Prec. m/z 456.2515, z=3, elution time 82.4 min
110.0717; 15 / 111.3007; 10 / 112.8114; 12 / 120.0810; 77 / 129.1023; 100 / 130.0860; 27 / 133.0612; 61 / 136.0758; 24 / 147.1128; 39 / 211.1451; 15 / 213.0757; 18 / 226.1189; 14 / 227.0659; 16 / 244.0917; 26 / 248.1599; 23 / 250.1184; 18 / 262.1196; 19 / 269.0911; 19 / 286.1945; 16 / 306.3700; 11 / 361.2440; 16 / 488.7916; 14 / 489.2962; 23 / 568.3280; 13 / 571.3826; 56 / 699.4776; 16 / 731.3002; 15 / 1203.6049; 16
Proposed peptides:
#1 DQFNYKPILTK (firm, 99%)
Molecular formula: C64H99N15O18 | Calculated monoisotopic mass: 1365.7293 Da | Explained intensity: 69% | Bond coverage: 7 of 10 | Protein: Centrosomal protein of 44 kDa (CEP44, Q9C0F1) | Position in protein: 83-93 | Species: Homo sapiens
What each peak is: y1+ (147.1128) | y2+ (248.1599) | y3+ (361.2440) | y5+ (571.3826) | y5++ (286.1945) | y6+ (699.4776) | y8++ (488.7916) | b2+ (244.0917) | y1-H2O+ (129.1023) | y1-NH3+ (130.0860) | b2-NH3+ (227.0659) | b10-NH3+ (1203.6049) | internal-PI (211.1451) | internal-FN (262.1196) | imm(F) (120.0810) | imm(Y) (136.0758)

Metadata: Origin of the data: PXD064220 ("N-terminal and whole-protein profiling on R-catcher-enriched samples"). Derived from Homo sapiens. Experimental condition: material: cell line lysate, R-catcher-enriched proteins; treatment: R-catcher pull-down (N-terminal arginylation binder); extract: whole-protein tryptic digest, high-pH RPLC fractionated; fraction: high-pH fraction 04. Enzyme: trypsin. The peptide ions were fragmented by HCD; the mass spectrometer was Q Exactive.